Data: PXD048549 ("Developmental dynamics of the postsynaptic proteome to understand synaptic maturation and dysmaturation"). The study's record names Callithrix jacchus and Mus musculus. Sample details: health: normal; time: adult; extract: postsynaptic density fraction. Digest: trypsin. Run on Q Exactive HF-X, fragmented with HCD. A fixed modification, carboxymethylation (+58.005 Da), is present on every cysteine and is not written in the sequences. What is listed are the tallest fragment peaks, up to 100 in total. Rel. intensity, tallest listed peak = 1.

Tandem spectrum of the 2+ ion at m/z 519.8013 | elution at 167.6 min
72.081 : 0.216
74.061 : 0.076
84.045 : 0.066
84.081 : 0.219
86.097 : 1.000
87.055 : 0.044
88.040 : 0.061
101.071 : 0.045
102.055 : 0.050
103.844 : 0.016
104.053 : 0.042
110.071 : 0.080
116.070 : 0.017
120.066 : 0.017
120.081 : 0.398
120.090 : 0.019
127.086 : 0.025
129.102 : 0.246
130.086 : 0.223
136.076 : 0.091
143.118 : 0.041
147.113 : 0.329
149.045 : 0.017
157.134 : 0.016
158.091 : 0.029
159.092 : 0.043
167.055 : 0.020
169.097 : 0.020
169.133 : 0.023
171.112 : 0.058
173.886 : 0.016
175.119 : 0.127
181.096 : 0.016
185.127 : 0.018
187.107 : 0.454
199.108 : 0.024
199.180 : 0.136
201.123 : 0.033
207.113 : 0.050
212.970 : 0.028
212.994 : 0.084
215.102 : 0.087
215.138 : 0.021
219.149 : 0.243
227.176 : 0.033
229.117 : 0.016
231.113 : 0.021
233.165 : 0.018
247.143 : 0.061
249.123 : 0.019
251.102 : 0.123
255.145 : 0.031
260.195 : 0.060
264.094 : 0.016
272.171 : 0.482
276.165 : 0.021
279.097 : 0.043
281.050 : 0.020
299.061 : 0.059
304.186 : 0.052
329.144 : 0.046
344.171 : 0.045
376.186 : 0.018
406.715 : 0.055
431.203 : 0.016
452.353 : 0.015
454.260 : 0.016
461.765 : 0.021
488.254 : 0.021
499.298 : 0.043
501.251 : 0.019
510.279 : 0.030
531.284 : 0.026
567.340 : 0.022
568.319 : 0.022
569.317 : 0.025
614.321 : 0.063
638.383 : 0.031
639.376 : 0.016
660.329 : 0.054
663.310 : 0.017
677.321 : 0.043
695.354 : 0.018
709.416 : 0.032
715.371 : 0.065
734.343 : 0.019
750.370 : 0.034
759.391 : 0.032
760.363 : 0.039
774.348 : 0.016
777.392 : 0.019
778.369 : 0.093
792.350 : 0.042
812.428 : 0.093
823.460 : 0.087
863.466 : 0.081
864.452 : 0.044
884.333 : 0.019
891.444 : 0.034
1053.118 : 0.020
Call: LLPTDNLPR [confident]
Molecular formula: C46H79N13O14
Intensity explained: 32%
Source protein: 2',3'-cyclic-nucleotide 3'-phosphodiesterase (CNP, A0A8I3X301)
Location: 399-407
Protein's organism: Callithrix jacchus
Neutral mass: 1037.588 Da
Fragment assignments:
175.119 → y1
272.171 → y2
499.298 → y4
614.321 → y5
715.371 → y6
812.428 → y7
406.715 → y7++
227.176 → b2
158.091 → y1-NH3
255.145 → y2-NH3
199.180 → a2
74.061 → immonium T
86.097 → immonium L/I
87.055 → immonium N
88.040 → immonium D